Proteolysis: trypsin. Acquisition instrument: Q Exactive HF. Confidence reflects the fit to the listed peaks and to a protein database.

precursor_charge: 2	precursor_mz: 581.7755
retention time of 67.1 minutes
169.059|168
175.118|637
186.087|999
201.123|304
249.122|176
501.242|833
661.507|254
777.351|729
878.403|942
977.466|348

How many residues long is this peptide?
It has 10 residues.

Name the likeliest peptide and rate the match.
GQVTFEPNDR
Match probability: 0.99
Other candidates: none in contention

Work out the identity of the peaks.
169.059 = b2-NH3+, 175.118 = y1+, 186.087 = b2+, 201.123 = VT internal, 249.122 = TF internal, 501.242 = y4+, 777.351 = y6+, 878.403 = y7+, 977.466 = y8+

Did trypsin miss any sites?
No.

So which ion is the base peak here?
The ion observed at m/z 186.087 is b2+. It represents the first 2 residues (GQ), charge 1+.

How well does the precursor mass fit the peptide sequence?
The expected m/z is 581.7780, making the error -4.3 ppm.

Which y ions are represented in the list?
y1, y4, y6, y7 and y8.